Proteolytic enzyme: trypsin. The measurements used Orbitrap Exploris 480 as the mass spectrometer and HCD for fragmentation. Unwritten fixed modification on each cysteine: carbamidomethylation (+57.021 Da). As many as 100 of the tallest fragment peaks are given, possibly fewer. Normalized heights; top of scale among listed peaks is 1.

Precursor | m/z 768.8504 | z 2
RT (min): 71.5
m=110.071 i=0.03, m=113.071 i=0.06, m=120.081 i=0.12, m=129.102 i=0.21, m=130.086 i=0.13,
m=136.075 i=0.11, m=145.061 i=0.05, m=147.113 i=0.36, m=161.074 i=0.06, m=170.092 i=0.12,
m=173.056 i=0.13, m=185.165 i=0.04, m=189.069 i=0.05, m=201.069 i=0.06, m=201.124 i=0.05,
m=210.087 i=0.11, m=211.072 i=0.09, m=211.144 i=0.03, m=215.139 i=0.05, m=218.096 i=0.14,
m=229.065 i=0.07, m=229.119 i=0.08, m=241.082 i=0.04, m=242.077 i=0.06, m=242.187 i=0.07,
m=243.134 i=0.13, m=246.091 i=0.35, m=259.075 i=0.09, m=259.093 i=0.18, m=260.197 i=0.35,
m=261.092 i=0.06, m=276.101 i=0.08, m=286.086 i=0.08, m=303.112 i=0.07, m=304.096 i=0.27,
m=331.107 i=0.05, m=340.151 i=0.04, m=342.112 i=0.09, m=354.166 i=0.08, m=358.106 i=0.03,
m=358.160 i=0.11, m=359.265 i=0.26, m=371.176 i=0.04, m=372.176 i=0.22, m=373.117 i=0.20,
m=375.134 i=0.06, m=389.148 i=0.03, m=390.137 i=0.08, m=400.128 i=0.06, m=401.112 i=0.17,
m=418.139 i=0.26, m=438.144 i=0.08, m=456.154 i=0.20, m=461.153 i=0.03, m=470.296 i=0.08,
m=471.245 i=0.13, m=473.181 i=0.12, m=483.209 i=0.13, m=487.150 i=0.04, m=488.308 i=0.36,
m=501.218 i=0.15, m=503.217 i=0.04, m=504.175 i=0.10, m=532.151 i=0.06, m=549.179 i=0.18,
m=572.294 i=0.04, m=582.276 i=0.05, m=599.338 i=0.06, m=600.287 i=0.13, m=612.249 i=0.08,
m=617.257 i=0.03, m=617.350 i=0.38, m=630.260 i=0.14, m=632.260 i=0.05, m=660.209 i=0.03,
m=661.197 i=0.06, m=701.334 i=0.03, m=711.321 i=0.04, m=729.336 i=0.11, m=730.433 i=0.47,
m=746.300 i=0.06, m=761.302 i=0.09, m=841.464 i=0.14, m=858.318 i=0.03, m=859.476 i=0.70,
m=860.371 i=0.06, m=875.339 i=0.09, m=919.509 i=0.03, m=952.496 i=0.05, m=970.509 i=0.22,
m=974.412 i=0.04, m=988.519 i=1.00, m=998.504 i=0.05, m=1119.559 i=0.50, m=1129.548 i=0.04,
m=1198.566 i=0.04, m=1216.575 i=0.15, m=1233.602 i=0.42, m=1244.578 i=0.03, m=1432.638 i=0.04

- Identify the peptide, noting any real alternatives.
  * DGMNMEELEEVLK [0.99]

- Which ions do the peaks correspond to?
  147.11 = y1, 260.20 = y2, 359.27 = y3, 488.31 = y4, 617.35 = y5, 730.43 = y6, 859.48 = y7, 988.52 = y8, 1119.56 = y9, 1233.60 = y10, 173.06 = b2, 304.10 = b3, 418.14 = b4, 549.18 = b5, 129.10 = y1-H2O, 130.09 = y1-NH3, 242.19 = y2-H2O, 470.30 = y4-H2O, 599.34 = y5-H2O, 841.46 = y7-H2O, 970.51 = y8-H2O, 1216.58 = y10-NH3, 286.09 = b3-H2O, 400.13 = b4-H2O, 401.11 = b4-NH3, 532.15 = b5-NH3, 660.21 = b6-H2O, 661.20 = b6-NH3, 145.06 = a2, 276.10 = a3, 161.07 = int. GM-CO, 189.07 = int. GM, 201.12 = int. EV-CO, 215.14 = int. EL-CO, 218.10 = int. MN-CO, 229.12 = int. EV, 241.08 = int. EE-H2O, 243.13 = int. EL, 246.09 = int. MN, 259.09 = int. EE, 261.09 = int. ME, 303.11 = int. GMN, 340.15 = int. EEV-H2O, 354.17 = int. EEL-H2O, 358.16 = int. EEV, 372.18 = int. EEL, 375.13 = int. NME, 471.25 = int. LEEV, 501.22 = int. EELE, 503.22 = int. MEEL, 504.18 = int. NMEE